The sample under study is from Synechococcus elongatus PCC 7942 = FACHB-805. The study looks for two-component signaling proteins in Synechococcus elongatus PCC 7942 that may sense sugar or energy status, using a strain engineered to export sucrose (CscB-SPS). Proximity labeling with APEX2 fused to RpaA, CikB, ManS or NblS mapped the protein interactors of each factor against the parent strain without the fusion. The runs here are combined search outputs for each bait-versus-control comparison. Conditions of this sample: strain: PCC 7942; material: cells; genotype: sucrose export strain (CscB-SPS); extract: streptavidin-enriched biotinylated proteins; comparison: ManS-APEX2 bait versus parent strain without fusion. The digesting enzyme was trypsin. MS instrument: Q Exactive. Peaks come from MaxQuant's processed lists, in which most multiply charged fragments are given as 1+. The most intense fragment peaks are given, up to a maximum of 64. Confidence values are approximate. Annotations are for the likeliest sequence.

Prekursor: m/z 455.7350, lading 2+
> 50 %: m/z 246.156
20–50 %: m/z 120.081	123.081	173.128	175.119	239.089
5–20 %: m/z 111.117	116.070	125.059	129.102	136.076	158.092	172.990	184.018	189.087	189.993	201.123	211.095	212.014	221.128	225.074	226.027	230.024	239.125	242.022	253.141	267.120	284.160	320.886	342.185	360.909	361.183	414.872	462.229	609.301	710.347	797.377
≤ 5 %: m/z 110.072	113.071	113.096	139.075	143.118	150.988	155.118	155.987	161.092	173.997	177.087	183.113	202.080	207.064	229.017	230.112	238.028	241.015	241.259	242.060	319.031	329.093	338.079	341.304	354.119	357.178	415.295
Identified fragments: 175.119 -> y1 +R; 246.156 -> y2 +A; 361.183 -> y3 +N[Deamidated]; 462.229 -> y4 +T; 609.301 -> y5 +F; 710.347 -> y6 +T; 797.377 -> y7 +S; 201.123 -> b2 +LS; 158.092 -> y1-NH3; 183.113 -> b2-H2O; 284.160 -> b3-H2O; 173.128 -> a2; 161.092 -> int. ST-CO; 189.087 -> int. ST; 120.081 -> F immonium
Candidate sequences:
* LSTFTN[Deamidated]AR, probability 0.99
Molecular formula: C39H63N11O14
Calculated monoisotopic mass: 909.4556 Da
Backbone bonds with an ion: 7 of 7
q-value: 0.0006
Observed mass: 909.455 Da